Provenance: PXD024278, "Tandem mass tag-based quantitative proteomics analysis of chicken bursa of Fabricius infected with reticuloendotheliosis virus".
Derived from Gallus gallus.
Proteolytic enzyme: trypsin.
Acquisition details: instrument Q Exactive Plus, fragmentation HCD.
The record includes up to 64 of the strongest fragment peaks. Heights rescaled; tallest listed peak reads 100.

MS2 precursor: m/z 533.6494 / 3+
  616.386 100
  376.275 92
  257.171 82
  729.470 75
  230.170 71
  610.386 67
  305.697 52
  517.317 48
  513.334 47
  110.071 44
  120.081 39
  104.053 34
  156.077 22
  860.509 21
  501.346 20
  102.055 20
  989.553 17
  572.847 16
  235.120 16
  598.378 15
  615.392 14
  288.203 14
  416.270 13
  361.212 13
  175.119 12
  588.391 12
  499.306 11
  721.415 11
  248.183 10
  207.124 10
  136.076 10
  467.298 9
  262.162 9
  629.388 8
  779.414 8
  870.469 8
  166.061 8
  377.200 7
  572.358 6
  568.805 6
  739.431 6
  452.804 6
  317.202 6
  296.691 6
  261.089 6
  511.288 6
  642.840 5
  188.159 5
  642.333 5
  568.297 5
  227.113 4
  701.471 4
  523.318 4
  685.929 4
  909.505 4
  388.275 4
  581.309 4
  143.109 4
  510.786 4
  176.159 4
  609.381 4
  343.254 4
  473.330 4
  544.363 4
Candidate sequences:
1. [TMT6plex]-SVTVIMEPHK[TMT6plex] 99%
Mods: a TMT 6/10/11-plex tag on the N-terminus and a TMT 6/10/11-plex tag on K10; Intensity explained: 75%; From protein: Transformation/transcription domain associated protein (TRRAP, A0A8V0ZNI1); Residues: 1262-1271; Protein's organism: Gallus gallus; Order not fixed by the main ion series: none
Ion assignments:
  616.386 100 (b4)
  376.275 92 (y1)
  257.171 82 (y2++)
  729.470 75 (b5)
  230.170 71 (cleaved tag)
  610.386 67 (y3)
  305.697 52 (y3++)
  517.317 48 (b3)
  513.334 47 (y2)
  110.071 44 (imm. H)
  120.081 39 (?)
  104.053 34 (imm. M)
  156.077 22 (?)
  860.509 21 (b6)
  501.346 20 (?)
  102.055 20 (imm. E)
  989.553 17 (b7)
  572.847 16 (?)
  235.120 16 (PH internal)
  598.378 15 (b4-H2O)
  615.392 14 (?)
  288.203 14 (?)
  416.270 13 (b2)
  361.212 13 (y4-H2O++)
  175.119 12 (?)
  588.391 12 (a4)
  499.306 11 (b3-H2O)
  721.415 11 (y4-H2O)
  248.183 10 (?)
  207.124 10 (PH-CO internal)
  136.076 10 (?)
  467.298 9 (?)
  262.162 9 (?)
  629.388 8 (?)
  779.414 8 (?)
  870.469 8 (y5)
  166.061 8 (?)
  377.200 7 (?)
  572.358 6 (?)
  568.805 6 (?)
  739.431 6 (y4)
  452.804 6 (?)
  317.202 6 (b1)
  296.691 6 (?)
  261.089 6 (ME internal)
  511.288 6 (?)
  642.840 5 (?)
  188.159 5 (?)
  642.333 5 (?)
  568.297 5 (?)
  227.113 4 (?)
  701.471 4 (a5)
  523.318 4 (?)
  685.929 4 (?)
  909.505 4 (?)
  388.275 4 (a2)
  581.309 4 (?)
  143.109 4 (?)
  510.786 4 (?)
  176.159 4 (?)
  609.381 4 (?)
  343.254 4 (?)
  473.330 4 (?)
  544.363 4 (?)